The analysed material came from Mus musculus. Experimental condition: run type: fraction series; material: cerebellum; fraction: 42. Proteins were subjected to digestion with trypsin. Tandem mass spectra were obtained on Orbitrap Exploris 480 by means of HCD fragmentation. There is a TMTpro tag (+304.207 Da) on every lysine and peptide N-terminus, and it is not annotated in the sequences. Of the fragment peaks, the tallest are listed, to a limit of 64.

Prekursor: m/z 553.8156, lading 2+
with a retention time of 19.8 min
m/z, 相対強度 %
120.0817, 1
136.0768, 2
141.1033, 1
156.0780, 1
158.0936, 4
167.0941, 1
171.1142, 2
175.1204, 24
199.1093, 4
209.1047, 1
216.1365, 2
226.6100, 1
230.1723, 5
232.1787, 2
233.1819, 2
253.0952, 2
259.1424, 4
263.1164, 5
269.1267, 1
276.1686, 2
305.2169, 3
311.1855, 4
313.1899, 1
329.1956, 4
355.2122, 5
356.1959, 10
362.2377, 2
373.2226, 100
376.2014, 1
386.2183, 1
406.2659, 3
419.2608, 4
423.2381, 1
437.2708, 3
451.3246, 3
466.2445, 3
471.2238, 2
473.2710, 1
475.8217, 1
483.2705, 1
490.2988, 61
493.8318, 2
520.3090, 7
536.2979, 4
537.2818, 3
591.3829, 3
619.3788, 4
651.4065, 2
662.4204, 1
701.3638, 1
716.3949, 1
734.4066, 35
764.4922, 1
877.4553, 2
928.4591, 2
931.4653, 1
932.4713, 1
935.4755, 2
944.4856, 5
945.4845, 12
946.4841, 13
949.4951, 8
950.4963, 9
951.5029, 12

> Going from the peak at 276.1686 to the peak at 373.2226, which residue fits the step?
Observed 97.0540, residue mass 97.0528, matched to proline (P).

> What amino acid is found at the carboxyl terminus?
Arginine (R).

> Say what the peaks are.
y1 175.1204
y2 276.1686
y3 373.2226
y6 701.3638
b1 406.2659
b2 520.3090
b3 619.3788
b4 734.4066
y1-NH3 158.0936
y2-NH3 259.1424
y3-H2O 355.2122
y3-NH3 356.1959
y4-NH3 471.2238
b4-H2O 716.3949
a3 591.3829
PT-CO internal 171.1142
PT internal 199.1093
intact tag 305.2169

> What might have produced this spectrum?
TNVDPTR
Est. probability: 98%